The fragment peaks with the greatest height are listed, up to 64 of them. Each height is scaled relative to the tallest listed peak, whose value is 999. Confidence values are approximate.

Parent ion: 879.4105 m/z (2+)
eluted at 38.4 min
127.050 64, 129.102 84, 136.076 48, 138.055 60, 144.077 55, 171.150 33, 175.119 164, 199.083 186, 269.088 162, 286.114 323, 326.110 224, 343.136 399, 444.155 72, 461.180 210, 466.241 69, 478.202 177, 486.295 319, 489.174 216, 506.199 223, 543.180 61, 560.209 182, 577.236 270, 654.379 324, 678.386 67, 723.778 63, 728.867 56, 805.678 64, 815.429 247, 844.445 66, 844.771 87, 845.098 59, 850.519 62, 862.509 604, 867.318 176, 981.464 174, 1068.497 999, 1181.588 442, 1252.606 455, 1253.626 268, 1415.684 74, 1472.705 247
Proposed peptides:
- [Carbamidomethyl]-NNGYAISTPTSEQYR: unlikely
Neutral mass: 1756.806 Da
Fragment ions:
127.050 64 [unknown], 129.102 84 [unknown], 136.076 48 [Y immonium], 138.055 60 [unknown], 144.077 55 [a1], 171.150 33 [unknown], 175.119 164 [y1], 199.083 186 [unknown], 269.088 162 [b2-NH3], 286.114 323 [b2], 326.110 224 [b3-NH3], 343.136 399 [b3], 444.155 72 [unknown], 461.180 210 [unknown], 466.241 69 [y3], 478.202 177 [a4], 486.295 319 [unknown], 489.174 216 [b4-NH3], 506.199 223 [b4], 543.180 61 [unknown], 560.209 182 [b5-NH3], 577.236 270 [b5], 654.379 324 [unknown], 678.386 67 [unknown], 723.778 63 [unknown], 728.867 56 [unknown], 805.678 64 [unknown], 815.429 247 [unknown], 844.445 66 [unknown], 844.771 87 [unknown], 845.098 59 [unknown], 850.519 62 [unknown], 862.509 604 [unknown], 867.318 176 [unknown], 981.464 174 [y8], 1068.497 999 [y9], 1181.588 442 [y10], 1252.606 455 [y11], 1253.626 268 [unknown], 1415.684 74 [y12], 1472.705 247 [y13]

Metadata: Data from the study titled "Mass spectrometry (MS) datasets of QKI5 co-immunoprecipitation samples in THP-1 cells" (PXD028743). Taxonomy: Homo sapiens. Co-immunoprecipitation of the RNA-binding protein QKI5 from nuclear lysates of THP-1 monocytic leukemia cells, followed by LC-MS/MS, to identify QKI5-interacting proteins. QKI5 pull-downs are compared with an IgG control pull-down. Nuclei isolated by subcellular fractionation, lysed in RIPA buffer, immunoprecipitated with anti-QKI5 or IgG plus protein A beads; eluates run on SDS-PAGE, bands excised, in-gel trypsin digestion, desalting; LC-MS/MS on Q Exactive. The sample: strain: THP-1; material: nuclear lysate; treatment: anti-QKI5 immunoprecipitation. The proteins had been digested by trypsin. Which instrument and fragmentation? Q Exactive and HCD.